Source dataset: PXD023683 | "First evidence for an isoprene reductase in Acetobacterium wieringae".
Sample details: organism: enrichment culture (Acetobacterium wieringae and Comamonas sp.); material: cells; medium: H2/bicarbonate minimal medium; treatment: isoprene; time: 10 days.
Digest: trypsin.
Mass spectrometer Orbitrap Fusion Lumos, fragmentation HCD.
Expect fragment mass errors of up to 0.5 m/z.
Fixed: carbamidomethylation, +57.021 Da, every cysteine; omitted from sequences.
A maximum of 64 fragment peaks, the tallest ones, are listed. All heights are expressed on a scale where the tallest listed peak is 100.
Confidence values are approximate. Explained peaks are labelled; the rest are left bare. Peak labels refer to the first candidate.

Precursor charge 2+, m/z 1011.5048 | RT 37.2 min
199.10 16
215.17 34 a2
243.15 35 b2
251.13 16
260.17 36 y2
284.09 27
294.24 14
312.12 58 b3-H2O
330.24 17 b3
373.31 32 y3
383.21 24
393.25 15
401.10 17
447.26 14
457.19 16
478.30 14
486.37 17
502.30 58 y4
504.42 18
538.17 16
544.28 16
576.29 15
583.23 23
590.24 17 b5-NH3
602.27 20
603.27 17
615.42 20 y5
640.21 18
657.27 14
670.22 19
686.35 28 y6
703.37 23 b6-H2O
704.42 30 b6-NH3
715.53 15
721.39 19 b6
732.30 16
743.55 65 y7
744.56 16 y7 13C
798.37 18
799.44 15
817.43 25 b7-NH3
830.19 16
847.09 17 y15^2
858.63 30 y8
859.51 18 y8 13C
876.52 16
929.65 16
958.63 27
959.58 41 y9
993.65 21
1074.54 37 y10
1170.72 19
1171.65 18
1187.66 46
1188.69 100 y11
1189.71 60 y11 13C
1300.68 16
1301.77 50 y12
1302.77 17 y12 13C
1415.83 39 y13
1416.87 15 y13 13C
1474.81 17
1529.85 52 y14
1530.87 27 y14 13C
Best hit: ELSYNNINDTN[Deamidated]GALEILK
Confidence: almost certain
Other possibilities: none
PTMs: deamidation on N11
Formula: C87H140N22O33
Calculated monoisotopic mass: 2020.9953 Da
Share of listed intensity explained: 61%
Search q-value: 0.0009
Precursor neutral mass: 2020.995 Da